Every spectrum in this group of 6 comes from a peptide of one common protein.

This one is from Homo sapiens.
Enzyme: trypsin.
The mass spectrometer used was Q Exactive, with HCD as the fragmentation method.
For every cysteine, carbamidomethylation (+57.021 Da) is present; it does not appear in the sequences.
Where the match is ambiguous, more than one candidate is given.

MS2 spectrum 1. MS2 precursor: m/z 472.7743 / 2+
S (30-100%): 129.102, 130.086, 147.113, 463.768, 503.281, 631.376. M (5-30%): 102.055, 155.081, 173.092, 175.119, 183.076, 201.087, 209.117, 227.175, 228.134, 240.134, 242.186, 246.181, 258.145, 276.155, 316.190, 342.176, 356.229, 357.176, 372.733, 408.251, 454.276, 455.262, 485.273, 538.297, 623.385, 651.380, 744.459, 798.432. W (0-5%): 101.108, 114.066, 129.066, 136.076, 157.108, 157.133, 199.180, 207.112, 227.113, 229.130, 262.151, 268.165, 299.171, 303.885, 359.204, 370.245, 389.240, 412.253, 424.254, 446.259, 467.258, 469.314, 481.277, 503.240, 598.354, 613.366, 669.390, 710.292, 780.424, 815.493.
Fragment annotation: immonium K at 101.108; a1 at 102.055; y1-H2O at 129.102; y1-NH3 at 130.086; y1 at 147.113; a2 at 173.092; b2-H2O at 183.076; b2 at 201.087; GGL internal at 228.134; LK internal at 242.186; y2-H2O at 258.145; y2 at 276.155; y6^2 at 316.190; LKGG internal at 356.229; GGLE internal at 357.176; ALKG internal at 370.245; y7^2 at 372.733; y3 at 389.240; y8^2 at 408.251; b4-H2O at 424.254; y4 at 446.259; prec-H2O^2 at 463.768; b5-H2O at 481.277; y5-H2O at 485.273; y5 at 503.281; b6-H2O at 538.297; y6-H2O at 613.366; y6 at 631.376; b7-H2O at 651.380; b7 at 669.390; y7 at 744.459; b8-H2O at 780.424; b8 at 798.432; y8 at 815.493
Call: EALKGGLEK
P(correct): 99%

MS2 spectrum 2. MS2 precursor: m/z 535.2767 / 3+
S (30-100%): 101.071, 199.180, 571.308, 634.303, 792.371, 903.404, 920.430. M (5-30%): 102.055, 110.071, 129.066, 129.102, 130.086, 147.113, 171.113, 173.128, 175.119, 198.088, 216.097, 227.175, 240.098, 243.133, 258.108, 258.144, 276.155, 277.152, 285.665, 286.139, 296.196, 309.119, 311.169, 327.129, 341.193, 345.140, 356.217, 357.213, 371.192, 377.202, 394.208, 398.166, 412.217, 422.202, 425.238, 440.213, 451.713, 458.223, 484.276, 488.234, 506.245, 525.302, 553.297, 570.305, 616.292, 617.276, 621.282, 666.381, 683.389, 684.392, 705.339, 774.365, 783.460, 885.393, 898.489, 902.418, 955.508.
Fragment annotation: immonium Q at 101.071; immonium E at 102.055; y1-H2O at 129.102; y1-NH3 at 130.086; y1 at 147.113; QS-H2O internal at 198.088; a2 at 199.180; QS internal at 216.097; b2 at 227.175; EQ-H2O internal at 240.098; LE internal at 243.133; EQ internal at 258.108; y2-H2O at 258.144; y2 at 276.155; EQS-H2O internal at 327.129; EQS internal at 345.140; b3 at 356.217; LEQ internal at 371.192; y3 at 377.202; y8-H2O^2 at 451.713; LEQS internal at 458.223; b4 at 484.276; y4-H2O at 488.234; y4 at 506.245; b5-H2O at 553.297; b5 at 571.308; y5-H2O at 616.292; y5-NH3 at 617.276; y5 at 634.303; b6-H2O at 666.381; b6 at 684.392; y6 at 705.339; y7-H2O at 774.365; y7 at 792.371; y8-H2O at 902.418; y8-NH3 at 903.404; y8 at 920.430
Call: LLEQSIQSAQETEK
P(correct): 99%

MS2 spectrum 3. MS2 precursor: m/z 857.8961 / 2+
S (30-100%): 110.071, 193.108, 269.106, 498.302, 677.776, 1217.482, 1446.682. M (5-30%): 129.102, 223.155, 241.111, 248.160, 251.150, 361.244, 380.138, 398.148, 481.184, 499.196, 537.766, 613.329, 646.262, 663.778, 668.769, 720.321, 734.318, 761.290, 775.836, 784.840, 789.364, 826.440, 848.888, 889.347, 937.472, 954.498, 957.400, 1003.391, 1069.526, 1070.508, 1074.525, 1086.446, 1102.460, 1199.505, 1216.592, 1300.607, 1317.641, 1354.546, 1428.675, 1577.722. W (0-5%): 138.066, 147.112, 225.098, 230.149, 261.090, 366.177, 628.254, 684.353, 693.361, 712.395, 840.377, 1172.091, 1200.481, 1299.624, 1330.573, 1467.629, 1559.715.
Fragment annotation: immonium H at 110.071; y1-H2O at 129.102; y1 at 147.112; HI-CO internal at 223.155; y2-H2O at 230.149; a2 at 241.111; y2 at 248.160; HI internal at 251.150; ME internal at 261.090; b2 at 269.106; y3 at 361.244; DHI internal at 366.177; b3-H2O at 380.138; b3 at 398.148; b4-H2O at 481.184; y4 at 498.302; b4 at 499.196; y5 at 613.329; b5-H2O at 628.254; b5 at 646.262; b11-H2O^2 at 668.769; b11^2 at 677.776; y6 at 712.395; b12^2 at 734.318; b6 at 761.290; b13-H2O^2 at 775.836; b13^2 at 784.840; y13^2 at 789.364; y7 at 826.440; prec-H2O^2 at 848.888; b7 at 889.347; y8-NH3 at 937.472; y8 at 954.498; b8 at 1003.391; y9 at 1069.526; b9 at 1102.460; y10 at 1216.592; b10 at 1217.482; y11-H2O at 1299.624; y11-NH3 at 1300.607; y11 at 1317.641; b11 at 1354.546; y12-H2O at 1428.675; y12 at 1446.682; b12 at 1467.629; y13-H2O at 1559.715; y13 at 1577.722
Call: HMETFDQNVDHITK
P(correct): 99%

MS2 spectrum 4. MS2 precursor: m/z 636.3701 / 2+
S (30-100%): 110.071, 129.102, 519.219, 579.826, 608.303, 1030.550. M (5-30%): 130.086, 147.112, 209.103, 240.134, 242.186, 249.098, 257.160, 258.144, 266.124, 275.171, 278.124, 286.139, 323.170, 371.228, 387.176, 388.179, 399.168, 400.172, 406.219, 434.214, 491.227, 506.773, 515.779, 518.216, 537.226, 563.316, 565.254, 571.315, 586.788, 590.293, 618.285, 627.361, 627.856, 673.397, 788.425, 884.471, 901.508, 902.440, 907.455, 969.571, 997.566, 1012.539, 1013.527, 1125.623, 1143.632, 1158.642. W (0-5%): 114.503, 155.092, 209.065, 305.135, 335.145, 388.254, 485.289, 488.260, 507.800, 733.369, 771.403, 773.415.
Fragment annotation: y1-H2O at 129.102; y1-NH3 at 130.086; y1 at 147.112; b2 at 242.186; y2-H2O at 257.160; y2-NH3 at 258.144; y2 at 275.171; b3 at 371.228; y3 at 388.254; y8-H2O^2 at 506.773; y8^2 at 515.779; b9^2 at 563.316; y9-NH3^2 at 571.315; y9^2 at 579.826; prec-H2O^2 at 627.361; prec-NH3^2 at 627.856; y5 at 673.397; y6-NH3 at 771.403; y6 at 788.425; y7 at 901.508; a8 at 969.571; b8 at 997.566; y8-H2O at 1012.539; y8-NH3 at 1013.527; y8 at 1030.550; b9 at 1125.623; y9 at 1158.642
Call: IKEIDRELQK
P(correct): 99%

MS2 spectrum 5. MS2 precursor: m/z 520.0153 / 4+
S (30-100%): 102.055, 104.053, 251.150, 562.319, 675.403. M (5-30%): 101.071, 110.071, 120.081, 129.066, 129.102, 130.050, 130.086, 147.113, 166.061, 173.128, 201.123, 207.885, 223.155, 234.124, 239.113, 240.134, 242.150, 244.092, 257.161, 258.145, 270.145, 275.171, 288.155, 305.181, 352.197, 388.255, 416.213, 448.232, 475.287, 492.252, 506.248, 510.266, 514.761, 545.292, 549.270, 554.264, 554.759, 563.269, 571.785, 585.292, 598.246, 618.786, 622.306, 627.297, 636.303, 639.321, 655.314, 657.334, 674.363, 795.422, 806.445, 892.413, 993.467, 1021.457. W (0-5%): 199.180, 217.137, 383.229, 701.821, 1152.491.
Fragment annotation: immonium Q at 101.071; immonium E at 102.055; immonium M at 104.053; immonium H at 110.071; immonium F at 120.081; y1-H2O at 129.102; y1-NH3 at 130.086; y1 at 147.113; LS-CO internal at 173.128; LS internal at 201.123; a2 at 223.155; HT internal at 239.113; LQ internal at 242.150; DQ internal at 244.092; b2 at 251.150; y2-H2O at 257.161; y2-NH3 at 258.145; LSS-H2O internal at 270.145; y2 at 275.171; LSS internal at 288.155; b3 at 352.197; y3 at 388.255; SSLQ internal at 416.213; y4 at 475.287; b5-H2O at 492.252; b9-NH3^2 at 506.248; b5 at 510.266; b9^2 at 514.761; y5-NH3 at 545.292; y5 at 562.319; b10-NH3^2 at 563.269; b10^2 at 571.785; b11-H2O^2 at 627.297; b11^2 at 636.303; b6-H2O at 639.321; b6 at 657.334; y6 at 675.403; b12^2 at 701.821; y7 at 806.445
Call: IHTTGFKDQNEMLSSLQK
P(correct): 99%

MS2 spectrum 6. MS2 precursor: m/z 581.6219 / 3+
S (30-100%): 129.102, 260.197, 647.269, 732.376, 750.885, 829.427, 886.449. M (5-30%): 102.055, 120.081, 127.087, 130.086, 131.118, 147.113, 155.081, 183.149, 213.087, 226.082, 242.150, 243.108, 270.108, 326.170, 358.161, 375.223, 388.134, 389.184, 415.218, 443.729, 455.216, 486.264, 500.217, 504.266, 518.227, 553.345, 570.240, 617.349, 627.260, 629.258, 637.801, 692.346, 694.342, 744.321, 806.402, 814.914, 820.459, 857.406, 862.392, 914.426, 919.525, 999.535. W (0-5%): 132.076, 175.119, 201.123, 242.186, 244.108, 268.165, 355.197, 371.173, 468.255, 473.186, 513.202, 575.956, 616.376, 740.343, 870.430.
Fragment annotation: immonium E at 102.055; GP-CO internal at 127.087; y1-H2O at 129.102; y1-NH3 at 130.086; y1 at 147.113; GP internal at 155.081; PD internal at 213.087; y2-H2O at 242.186; y2 at 260.197; PLG internal at 268.165; GPD internal at 270.108; PDL internal at 326.170; DLE internal at 358.161; b3-H2O at 371.173; y3 at 375.223; EEE internal at 388.134; b3 at 389.184; y7^2 at 415.218; y8^2 at 443.729; DLED internal at 473.186; b4-H2O at 500.217; y4 at 504.266; b4 at 518.227; PDLED internal at 570.240; y5 at 617.349; b5-H2O at 629.258; b5 at 647.269; y6 at 732.376; b6 at 744.321; y7 at 829.427; b7 at 857.406; y8 at 886.449; b8 at 914.426; y9 at 999.535
Call: KMEEEPLGPDLEDLK
P(correct): 99%

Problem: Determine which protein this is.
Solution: Dystrophin (DMD, P11532).